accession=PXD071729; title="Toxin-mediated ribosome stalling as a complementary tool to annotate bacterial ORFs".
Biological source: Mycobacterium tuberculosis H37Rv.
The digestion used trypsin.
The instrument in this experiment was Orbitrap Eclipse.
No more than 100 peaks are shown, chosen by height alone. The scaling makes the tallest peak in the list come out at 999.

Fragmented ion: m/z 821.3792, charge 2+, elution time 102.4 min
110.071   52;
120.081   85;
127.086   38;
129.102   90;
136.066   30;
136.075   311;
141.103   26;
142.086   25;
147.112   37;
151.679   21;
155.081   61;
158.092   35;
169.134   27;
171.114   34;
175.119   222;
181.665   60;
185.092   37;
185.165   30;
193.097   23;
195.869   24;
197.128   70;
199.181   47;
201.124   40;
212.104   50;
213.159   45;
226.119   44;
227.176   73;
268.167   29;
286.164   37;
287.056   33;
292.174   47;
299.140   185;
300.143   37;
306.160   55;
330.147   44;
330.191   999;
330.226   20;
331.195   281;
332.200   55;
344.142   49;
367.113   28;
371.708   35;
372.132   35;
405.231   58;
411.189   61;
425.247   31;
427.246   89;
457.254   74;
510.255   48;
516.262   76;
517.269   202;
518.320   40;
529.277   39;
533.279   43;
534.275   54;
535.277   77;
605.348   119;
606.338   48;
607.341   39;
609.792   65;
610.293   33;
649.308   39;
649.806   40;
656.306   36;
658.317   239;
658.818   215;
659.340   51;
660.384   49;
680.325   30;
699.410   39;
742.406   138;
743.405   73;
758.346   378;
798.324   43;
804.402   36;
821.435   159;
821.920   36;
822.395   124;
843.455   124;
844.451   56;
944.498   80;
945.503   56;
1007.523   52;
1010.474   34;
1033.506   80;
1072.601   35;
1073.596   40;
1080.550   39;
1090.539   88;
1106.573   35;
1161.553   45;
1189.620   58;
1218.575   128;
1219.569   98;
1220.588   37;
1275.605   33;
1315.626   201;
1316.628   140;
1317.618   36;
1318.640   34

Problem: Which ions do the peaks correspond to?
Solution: Imm-H at 110.071, Imm-Y at 136.075, y1-17 at 158.092, y1 at 175.119, PGG internal at 212.104, a2 at 299.140, a2 isotope at 300.143, y2 at 306.160, PGGC(cam) internal at 372.132, y3 at 405.231, y4 at 518.320, y5 at 605.348, y11^2 at 609.792, y11^2 isotope at 610.293, y12-18^2 at 649.308, y12-17^2 at 649.806, y12^2 at 658.317, y12^2 isotope at 658.818, y6 at 742.406, y6 isotope at 743.405, y7 at 843.455, y7 isotope at 844.451, y8 at 944.498, y8 isotope at 945.503, y10 at 1161.553, y11 at 1218.575, y11 isotope at 1219.569, y12 at 1315.626, y12 isotope at 1316.628

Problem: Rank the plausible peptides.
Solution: YYPGGC(cam)TTHSIVMR (confidence 99%)